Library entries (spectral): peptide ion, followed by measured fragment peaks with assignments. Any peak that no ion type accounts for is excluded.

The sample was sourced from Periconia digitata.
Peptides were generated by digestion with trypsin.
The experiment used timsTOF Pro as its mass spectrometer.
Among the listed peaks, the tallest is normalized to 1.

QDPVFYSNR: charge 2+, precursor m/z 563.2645
226.078/0.017 = b(2)-H2O
244.091/0.015 = b(2)
324.120/0.027 = b(3)-NH3
376.191/0.050 = y(3)
423.181/0.054 = b(4)-NH3
440.208/0.012 = b(4)
522.227/0.022 = y(4)-NH3
539.254/0.239 = y(4)
570.250/0.021 = b(5)-NH3
686.321/0.601 = y(5)
785.390/0.178 = y(6)
864.427/0.014 = y(7)-H2O
882.443/1.000 = y(7)
933.406/0.011 = b(8)-H2O
997.462/0.106 = y(8)
1125.519/0.088 = prec
Estimated probability: 99%

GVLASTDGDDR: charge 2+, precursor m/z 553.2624
270.177/0.041 = b(3)
388.143/0.025 = y(3)-NH3
445.170/0.021 = y(4)-NH3
462.190/0.101 = y(4)
577.216/0.201 = y(5)
626.306/0.026 = b(7)-H2O
678.260/0.227 = y(6)
765.296/1.000 = y(7)
818.317/0.047 = y(8)-H2O
836.330/0.692 = y(8)
931.404/0.132 = b(10)
949.416/0.337 = y(9)
Estimated probability: 90%